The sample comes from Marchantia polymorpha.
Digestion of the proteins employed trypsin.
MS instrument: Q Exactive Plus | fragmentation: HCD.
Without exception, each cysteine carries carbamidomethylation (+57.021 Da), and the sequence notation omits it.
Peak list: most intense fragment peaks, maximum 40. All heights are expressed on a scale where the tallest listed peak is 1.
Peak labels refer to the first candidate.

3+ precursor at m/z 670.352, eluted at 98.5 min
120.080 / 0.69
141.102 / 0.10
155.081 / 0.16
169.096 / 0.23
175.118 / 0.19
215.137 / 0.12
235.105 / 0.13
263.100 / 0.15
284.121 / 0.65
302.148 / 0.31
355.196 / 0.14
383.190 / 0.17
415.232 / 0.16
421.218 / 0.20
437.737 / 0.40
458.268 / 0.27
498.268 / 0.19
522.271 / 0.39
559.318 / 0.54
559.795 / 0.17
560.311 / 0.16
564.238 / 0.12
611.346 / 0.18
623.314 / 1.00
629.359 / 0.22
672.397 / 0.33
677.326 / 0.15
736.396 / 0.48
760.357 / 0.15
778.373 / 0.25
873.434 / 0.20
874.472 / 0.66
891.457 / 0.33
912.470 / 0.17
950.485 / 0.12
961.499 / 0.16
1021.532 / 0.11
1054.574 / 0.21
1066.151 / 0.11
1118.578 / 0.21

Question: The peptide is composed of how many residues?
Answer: A total of 18 residues.

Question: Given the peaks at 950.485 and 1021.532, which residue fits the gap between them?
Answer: The gap equals 71.047 and corresponds to alanine (A), which has a residue mass of 71.037.

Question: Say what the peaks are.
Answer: {"imm(F)": 120.080, "int. PA-28": 141.102, "int. PG": 155.081, "int. PA": 169.096, "y1": 175.118, "int. LT": 215.137, "a2": 235.105, "b2": 263.100, "int. PAD": 284.121, "int. PGF": 302.148, "int. PADV": 383.190, "int. PGFL": 415.232, "y3": 421.218, "y4-64": 458.268, "y4": 522.271, "y5-64": 559.318, "y10^2": 559.795, "b5": 564.238, "y5": 623.314, "int. PGFLTL": 629.359, "y6-64": 672.397, "b6": 677.326, "y6": 736.396, "b7-18": 760.357, "b7": 778.373, "b8-18": 873.434, "b8": 891.457, "y8": 950.485, "y9": 1021.532, "y10": 1118.578}

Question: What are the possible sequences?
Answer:
#1 FDPGFLTLPADVLTTVM[Oxidation]R	0.99

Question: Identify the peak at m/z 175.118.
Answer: The peak at m/z 175.118 is assigned to y1, which represents the last residue (R), charge 1+.

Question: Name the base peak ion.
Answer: The ion observed at m/z 623.314 is y5. It represents the last 5 residues (TTVMR), charge 1+.

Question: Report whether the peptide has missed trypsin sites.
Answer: No site was missed.